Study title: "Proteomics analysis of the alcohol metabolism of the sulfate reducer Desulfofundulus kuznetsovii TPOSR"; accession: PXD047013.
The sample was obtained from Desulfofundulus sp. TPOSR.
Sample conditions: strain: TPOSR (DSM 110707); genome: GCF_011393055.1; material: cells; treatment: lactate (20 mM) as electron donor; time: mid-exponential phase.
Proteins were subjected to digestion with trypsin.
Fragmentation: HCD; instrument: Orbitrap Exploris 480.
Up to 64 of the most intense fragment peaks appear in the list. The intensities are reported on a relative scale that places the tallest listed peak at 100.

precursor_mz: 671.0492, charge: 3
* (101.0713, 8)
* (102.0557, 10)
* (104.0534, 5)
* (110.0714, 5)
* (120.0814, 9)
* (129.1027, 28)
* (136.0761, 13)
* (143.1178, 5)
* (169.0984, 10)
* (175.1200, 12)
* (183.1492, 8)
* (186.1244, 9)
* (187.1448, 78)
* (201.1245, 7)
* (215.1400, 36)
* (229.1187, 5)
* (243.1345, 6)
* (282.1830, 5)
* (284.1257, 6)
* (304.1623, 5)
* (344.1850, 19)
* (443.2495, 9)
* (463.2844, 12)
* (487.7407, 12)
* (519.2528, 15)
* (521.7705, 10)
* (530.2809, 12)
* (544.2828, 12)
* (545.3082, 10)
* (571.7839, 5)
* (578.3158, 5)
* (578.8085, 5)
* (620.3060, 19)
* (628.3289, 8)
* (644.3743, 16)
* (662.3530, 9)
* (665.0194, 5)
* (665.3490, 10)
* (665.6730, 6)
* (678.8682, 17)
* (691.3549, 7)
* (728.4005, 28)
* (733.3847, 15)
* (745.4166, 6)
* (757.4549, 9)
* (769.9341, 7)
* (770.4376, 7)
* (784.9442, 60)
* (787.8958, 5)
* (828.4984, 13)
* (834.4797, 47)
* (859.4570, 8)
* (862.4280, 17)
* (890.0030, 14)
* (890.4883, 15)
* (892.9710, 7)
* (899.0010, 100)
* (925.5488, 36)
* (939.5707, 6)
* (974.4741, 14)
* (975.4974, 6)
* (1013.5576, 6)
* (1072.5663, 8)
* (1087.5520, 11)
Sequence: TLEVLVRQPLELTGTEGR
Assignment confidence: 99%
Modified residues: none | Elemental formula: C87H151N25O29 | Monoisotopic mass: 2010.1110 Da | Source protein: Small ribosomal subunit protein uS9 (rpsI, A0A1M6GB14) | Neutral mass: 2010.126 Da | Residues whose order the peaks leave open: T1-L2, R7-Q8, P9-L10, G14-E16
Peaks accounted for:
y1 175.1200
y5 519.2528
y6 620.3060
y7 733.3847
y8 862.4280
y10 1072.5663
y12++ 678.8682
y13++ 728.4005
y14++ 784.9442
y15++ 834.4797
y16++ 899.0010
b2 215.1400
b3 344.1850
b4 443.2495
b8 939.5707
b16++ 890.4883
y16-H2O++ 890.0030
a2 187.1448
int(EV-CO) 201.1245
int(EV) 229.1187
int(LE) 243.1345
imm Q 101.0713
imm E 102.0557
Apparently also in the isolation window: GYRGEKPADLPALVEAIGR (3+), giving y5 545.3082, y6 644.3743, b6 691.3549, y7 757.4549, y8 828.4984, y9 925.5488, b9 974.4741, b10 1087.5520